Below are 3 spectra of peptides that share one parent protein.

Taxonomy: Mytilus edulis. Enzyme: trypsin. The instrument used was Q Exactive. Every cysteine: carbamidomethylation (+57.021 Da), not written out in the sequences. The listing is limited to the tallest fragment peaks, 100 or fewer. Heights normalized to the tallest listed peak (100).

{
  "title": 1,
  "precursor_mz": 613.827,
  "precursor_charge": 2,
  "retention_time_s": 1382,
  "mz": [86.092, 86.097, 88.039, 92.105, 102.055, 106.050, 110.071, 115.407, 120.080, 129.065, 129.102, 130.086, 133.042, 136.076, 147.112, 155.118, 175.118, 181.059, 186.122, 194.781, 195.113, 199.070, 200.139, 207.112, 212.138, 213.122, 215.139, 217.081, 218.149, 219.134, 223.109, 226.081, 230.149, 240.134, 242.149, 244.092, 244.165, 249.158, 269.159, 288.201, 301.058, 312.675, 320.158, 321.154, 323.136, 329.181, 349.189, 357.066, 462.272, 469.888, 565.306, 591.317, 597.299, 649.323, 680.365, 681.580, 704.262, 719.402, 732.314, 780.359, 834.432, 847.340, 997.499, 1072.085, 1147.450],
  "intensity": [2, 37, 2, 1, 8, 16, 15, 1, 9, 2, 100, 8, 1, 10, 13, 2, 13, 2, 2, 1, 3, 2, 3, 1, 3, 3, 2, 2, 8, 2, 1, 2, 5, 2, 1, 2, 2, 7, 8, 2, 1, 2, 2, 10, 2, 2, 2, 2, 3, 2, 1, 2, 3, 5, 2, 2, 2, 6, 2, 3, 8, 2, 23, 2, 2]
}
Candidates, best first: {"TKYDKELMAK": "99%"}
Matched peaks: 86.097: imm L/I, 88.039: imm D, 102.055: imm E, 129.102: y1-H2O, 130.086: y1-NH3, 136.076: imm Y, 147.112: y1, 200.139: y2-H2O, 212.138: b2-H2O, 213.122: b2-NH3, 218.149: y2, 230.149: b2, 349.189: y3, 462.272: y4, 591.317: y5, 719.402: y6, 834.432: y7, 997.499: y8

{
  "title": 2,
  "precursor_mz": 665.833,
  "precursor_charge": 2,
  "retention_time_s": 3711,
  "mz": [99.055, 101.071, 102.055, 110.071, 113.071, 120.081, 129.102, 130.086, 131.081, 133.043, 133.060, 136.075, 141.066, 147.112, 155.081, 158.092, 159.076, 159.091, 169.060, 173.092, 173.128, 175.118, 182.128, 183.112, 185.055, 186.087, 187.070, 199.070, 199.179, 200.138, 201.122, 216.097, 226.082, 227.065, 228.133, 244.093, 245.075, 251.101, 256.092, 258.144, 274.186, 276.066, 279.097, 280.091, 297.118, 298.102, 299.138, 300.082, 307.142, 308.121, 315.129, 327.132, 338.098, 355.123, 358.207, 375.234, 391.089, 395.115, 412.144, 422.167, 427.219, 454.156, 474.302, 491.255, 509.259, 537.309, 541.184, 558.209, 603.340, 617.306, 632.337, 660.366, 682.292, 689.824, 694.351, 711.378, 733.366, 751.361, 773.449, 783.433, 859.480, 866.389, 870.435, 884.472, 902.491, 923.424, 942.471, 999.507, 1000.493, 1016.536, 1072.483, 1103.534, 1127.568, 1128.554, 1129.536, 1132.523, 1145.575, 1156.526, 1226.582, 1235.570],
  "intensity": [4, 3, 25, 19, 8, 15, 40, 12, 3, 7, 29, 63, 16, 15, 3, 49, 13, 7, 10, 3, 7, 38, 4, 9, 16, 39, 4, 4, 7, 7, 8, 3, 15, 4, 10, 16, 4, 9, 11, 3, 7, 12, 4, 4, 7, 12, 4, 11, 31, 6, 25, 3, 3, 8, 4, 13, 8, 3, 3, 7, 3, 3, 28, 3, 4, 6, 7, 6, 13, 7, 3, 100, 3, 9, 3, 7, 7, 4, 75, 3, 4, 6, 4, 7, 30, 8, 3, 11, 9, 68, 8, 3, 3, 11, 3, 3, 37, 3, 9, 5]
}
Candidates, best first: {"NAENELGEVTVR": "99%"}
Matched peaks: 102.055: imm E, 158.092: a2, 159.076: int GE-CO, 169.060: b2-NH3, 173.128: int VT-CO, 175.118: y1, 183.112: int VT-H2O, 186.087: b2, 187.070: int GE, 201.122: int VT, 216.097: int EN-CO, 226.082: int EN-H2O, 244.093: int EN, 274.186: y2, 297.118: b3-H2O, 298.102: b3-NH3, 315.129: b3, 358.207: y3-NH3, 375.234: y3, 412.144: b4-NH3, 474.302: y4, 541.184: b5-NH3, 558.209: b5, 603.340: y5, 660.366: y6, 773.449: y7, 902.491: y8, 999.507: y9-NH3, 1016.536: y9, 1127.568: y10-H2O, 1128.554: y10-NH3, 1145.575: y10

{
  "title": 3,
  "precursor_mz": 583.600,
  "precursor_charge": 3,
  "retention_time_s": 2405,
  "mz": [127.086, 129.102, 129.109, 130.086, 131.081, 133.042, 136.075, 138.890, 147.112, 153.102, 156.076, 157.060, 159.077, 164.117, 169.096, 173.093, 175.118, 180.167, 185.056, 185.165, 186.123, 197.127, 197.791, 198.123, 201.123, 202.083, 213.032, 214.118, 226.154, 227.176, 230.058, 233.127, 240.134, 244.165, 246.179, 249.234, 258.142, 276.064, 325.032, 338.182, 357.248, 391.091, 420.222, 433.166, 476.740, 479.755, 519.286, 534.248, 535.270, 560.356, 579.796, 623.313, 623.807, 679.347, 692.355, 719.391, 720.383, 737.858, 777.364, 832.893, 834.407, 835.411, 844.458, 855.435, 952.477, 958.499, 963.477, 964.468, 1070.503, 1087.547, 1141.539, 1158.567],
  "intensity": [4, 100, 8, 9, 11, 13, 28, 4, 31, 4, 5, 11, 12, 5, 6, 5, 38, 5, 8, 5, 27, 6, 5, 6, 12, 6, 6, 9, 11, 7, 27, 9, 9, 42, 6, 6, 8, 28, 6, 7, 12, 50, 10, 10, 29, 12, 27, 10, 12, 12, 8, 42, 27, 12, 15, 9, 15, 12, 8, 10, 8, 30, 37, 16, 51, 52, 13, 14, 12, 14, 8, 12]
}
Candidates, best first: {"CDDLSAENGQLRNEK": "99%"}
Matched peaks: 129.102: y1-H2O, 130.086: y1-NH3, 133.042: a1, 147.112: y1, 258.142: y2-H2O, 276.064: b2, 391.091: b3, 479.755: y8 2+, 535.270: y9-H2O 2+, 579.796: y10 2+, 623.313: y11 2+, 844.458: y7, 958.499: y8, 1087.547: y9, 1141.539: y10-NH3, 1158.567: y10

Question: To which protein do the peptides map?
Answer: Paramyosin (MEDL_24660, A0A8S3RM96).

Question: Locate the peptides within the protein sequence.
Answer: TKYDKELMAK (299-308), CDDLSAENGQLRNEK (386-400), NAENELGEVTVR (628-639).

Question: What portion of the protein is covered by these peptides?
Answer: Out of 869 residues, 37; that is 4%.